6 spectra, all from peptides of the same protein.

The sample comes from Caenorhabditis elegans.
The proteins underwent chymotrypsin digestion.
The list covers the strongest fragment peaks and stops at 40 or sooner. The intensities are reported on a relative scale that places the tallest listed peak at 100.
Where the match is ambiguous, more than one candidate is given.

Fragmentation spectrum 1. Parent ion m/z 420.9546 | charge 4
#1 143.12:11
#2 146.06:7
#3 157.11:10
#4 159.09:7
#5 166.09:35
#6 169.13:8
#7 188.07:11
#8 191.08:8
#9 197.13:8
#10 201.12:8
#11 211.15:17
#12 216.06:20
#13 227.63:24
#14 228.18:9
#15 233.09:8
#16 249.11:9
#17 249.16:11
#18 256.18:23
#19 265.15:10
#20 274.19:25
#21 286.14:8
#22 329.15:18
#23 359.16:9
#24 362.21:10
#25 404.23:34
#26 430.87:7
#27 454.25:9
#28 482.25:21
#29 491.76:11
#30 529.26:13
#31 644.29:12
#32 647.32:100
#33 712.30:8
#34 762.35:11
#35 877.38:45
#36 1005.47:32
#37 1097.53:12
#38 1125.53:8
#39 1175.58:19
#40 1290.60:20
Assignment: NYIDGLKDDTRSHF, 99%
Interpreted peaks: {"166.09": "y1", "647.32": "y5", "762.35": "y6", "877.38": "y7", "1005.47": "y8", "1175.58": "y10", "1290.60": "y11", "430.87": "y11^3", "286.14": "internal IDG", "359.16": "internal KDD", "482.25": "internal TRSH"}

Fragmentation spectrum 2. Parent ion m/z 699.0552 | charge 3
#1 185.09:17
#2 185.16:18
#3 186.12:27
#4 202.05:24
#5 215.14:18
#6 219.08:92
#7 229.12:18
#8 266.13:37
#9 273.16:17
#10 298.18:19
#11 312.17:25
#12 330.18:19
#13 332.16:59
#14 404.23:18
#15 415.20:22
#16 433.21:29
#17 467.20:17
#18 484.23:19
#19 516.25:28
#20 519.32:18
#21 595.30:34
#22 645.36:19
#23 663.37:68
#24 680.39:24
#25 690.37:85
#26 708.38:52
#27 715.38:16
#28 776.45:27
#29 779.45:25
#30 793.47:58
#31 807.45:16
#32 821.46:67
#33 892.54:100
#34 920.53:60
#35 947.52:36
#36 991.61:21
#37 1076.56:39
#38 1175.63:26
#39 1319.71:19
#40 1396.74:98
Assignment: HQNSKLIVVEGNIGSGKTTL, 99%
Interpreted peaks: {"519.32": "y5", "663.37": "y7", "776.45": "y8", "947.52": "y10", "1076.56": "y11", "1175.63": "y12", "266.13": "b2", "467.20": "b4", "595.30": "b5", "708.38": "b6", "821.46": "b7", "920.53": "b8", "1319.71": "b12", "215.14": "y2-H2O", "645.36": "y7-H2O", "690.37": "b6-H2O", "680.39": "a6", "793.47": "a7", "892.54": "a8", "186.12": "internal GK", "229.12": "internal VE", "273.16": "internal SGK", "312.17": "internal NSK-H2O", "330.18": "internal NSK"}

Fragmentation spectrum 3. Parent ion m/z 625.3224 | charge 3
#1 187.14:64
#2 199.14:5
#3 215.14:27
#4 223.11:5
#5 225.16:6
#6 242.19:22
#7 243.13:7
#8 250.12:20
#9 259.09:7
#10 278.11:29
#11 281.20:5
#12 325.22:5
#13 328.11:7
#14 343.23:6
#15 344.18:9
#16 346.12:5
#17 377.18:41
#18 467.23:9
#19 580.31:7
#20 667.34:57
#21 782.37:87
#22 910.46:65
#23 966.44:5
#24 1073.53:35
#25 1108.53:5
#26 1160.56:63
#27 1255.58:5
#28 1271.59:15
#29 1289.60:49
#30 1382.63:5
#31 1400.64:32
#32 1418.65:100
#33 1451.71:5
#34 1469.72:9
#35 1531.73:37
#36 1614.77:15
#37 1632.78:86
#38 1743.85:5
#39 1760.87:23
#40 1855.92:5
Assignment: LKTIEESYKDSLREY, 99%
Interpreted peaks: {"467.23": "y3", "580.31": "y4", "667.34": "y5", "782.37": "y6", "910.46": "y7", "1073.53": "y8", "1160.56": "y9", "1289.60": "y10", "1418.65": "y11", "1531.73": "y12", "1632.78": "y13", "1760.87": "y14", "242.19": "b2", "343.23": "b3", "1271.59": "y10-H2O", "1400.64": "y11-H2O", "1614.77": "y13-H2O", "1743.85": "y14-NH3", "225.16": "b2-NH3", "325.22": "b3-H2O", "187.14": "internal TI-CO", "215.14": "internal TI", "243.13": "internal IE", "259.09": "internal EE", "328.11": "internal EES-H2O", "344.18": "internal TIE", "346.12": "internal EES"}

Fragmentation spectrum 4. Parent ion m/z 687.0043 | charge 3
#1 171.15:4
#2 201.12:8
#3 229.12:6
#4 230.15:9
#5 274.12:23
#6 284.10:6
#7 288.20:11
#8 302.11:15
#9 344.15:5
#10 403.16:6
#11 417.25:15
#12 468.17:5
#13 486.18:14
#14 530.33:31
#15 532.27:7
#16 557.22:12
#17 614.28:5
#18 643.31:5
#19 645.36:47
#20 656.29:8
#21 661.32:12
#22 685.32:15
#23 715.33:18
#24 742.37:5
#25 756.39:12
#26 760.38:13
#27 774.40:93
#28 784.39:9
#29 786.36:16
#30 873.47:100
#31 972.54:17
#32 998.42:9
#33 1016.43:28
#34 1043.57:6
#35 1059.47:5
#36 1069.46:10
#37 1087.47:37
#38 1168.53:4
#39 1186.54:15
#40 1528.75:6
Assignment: DWTKPGDTDAVVEDIERL, 99%
Interpreted peaks: {"288.20": "y2", "417.25": "y3", "530.33": "y4", "645.36": "y5", "774.40": "y6", "873.47": "y7", "972.54": "y8", "1043.57": "y9", "1528.75": "y14", "302.11": "b2", "403.16": "b3", "1016.43": "b9", "1087.47": "b10", "1186.54": "b11", "643.31": "b12^2", "756.39": "y6-H2O", "284.10": "b2-H2O", "998.42": "b9-H2O", "1069.46": "b10-H2O", "1168.53": "b11-H2O", "274.12": "a2", "1059.47": "a10", "201.12": "internal VE-CO", "229.12": "internal VE", "230.15": "internal TK", "344.15": "internal VED", "486.18": "internal PGDTD", "557.22": "internal PGDTDA"}

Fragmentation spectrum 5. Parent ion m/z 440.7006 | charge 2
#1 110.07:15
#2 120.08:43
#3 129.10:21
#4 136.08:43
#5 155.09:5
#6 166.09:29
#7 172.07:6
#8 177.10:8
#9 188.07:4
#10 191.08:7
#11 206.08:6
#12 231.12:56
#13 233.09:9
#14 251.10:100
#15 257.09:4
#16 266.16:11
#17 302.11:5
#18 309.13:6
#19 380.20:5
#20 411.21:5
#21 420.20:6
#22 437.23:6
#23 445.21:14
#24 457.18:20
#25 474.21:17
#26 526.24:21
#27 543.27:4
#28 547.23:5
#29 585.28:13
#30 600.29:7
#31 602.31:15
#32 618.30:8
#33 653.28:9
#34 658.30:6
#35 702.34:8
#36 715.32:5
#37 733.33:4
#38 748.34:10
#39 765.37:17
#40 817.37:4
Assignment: DYKHNGF, 99%
Interpreted peaks: {"166.09": "y1", "474.21": "y4", "602.31": "y5", "765.37": "y6", "658.30": "b5", "715.32": "b6", "457.18": "y4-NH3", "585.28": "y5-NH3", "748.34": "y6-NH3", "526.24": "b4-H2O", "251.10": "a2", "172.07": "internal NG", "266.16": "internal KH", "309.13": "internal HNG", "380.20": "internal KHN", "437.23": "internal KHNG", "543.27": "internal YKHN", "110.07": "imm. H", "120.08": "imm. F", "136.08": "imm. Y"}

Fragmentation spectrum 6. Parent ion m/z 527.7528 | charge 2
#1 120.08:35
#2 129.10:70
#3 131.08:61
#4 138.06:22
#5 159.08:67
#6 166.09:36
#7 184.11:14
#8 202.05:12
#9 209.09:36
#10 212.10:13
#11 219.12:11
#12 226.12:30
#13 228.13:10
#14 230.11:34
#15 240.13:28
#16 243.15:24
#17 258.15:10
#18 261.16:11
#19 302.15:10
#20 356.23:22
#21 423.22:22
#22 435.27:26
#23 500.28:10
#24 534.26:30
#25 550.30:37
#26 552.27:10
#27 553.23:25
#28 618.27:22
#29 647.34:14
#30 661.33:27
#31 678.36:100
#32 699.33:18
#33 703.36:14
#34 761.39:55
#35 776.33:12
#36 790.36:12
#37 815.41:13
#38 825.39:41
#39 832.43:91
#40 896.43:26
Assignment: SAAM[+15.9949]QDRIF, 99%
Interpreted peaks: {"166.09": "y1", "435.27": "y3", "550.30": "y4", "678.36": "y5", "825.39": "y6", "896.43": "y7", "159.08": "b2", "230.11": "b3", "776.33": "b7", "261.16": "y2-H2O", "661.33": "y5-NH3", "761.39": "y6-CH4SO", "832.43": "y7-CH4SO", "212.10": "b3-H2O", "131.08": "a2", "120.08": "imm. F"}

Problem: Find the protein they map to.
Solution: NADH dehydrogenase [ubiquinone] 1 alpha subcomplex subunit 10, mitochondrial (nuo-4, Q21233).

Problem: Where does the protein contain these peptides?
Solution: DYKHNGF (48-54), NYIDGLKDDTRSHF (55-68), HQNSKLIVVEGNIGSGKTTL (69-88), SAAMQDRIF (146-154), LKTIEESYKDSLREY (254-268), DWTKPGDTDAVVEDIERL (278-295).

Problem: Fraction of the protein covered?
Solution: That is 83 of 436 residues, so 19%.